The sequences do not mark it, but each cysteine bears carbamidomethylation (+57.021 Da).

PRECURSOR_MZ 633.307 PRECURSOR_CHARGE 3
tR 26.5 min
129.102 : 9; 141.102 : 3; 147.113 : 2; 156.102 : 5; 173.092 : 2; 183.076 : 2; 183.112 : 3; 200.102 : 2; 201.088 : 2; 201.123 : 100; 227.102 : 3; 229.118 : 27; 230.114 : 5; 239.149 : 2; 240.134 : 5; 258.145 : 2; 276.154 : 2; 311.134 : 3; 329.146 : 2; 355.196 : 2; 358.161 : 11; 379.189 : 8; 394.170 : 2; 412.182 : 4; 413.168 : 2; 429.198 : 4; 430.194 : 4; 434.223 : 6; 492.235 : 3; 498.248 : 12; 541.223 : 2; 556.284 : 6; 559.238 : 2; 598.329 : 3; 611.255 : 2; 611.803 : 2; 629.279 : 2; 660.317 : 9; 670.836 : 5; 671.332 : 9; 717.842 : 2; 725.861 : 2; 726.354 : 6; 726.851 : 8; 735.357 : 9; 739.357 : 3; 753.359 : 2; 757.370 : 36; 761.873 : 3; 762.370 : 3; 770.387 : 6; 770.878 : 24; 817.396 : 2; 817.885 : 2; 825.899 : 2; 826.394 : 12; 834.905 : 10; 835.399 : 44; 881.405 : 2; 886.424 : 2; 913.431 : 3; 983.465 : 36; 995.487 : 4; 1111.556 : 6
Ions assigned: 147.113 y1, 276.154 y2, 434.223 y4, 660.317 y6, 757.370 y7, 379.189 y7^2+, 886.424 y8, 983.465 y9, 492.235 y9^2+, 1111.556 y10, 556.284 y10^2+, 670.836 y12^2+, 735.357 y13^2+, 770.878 y14^2+, 835.399 y15^2+, 229.118 b2, 358.161 b3, 429.198 b4, 129.102 y1-H2O, 258.145 y2-H2O, 739.357 y7-H2O, 611.803 y11-NH3^2+, 726.354 y13-H2O^2+, 726.851 y13-NH3^2+, 761.873 y14-H2O^2+, 762.370 y14-NH3^2+, 826.394 y15-H2O^2+, 201.123 a2, 173.092 EA-CO internal, 183.076 EA-H2O internal, 201.088 EA internal, 227.102 PE internal, 230.114 TQ internal, 355.196 KPE internal, 430.194 AQ(+0.98)TQ internal
Candidate: DIEAQ(+0.98)TQKPEPPESAEK (70%); DIEAQTQ(+0.98)KPEPPESAEK (25%)
The doubt is over which residue is modified.

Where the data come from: Sampled organism(s): Homo sapiens. The sample was digested using trypsin. Fragmentation method: HCD.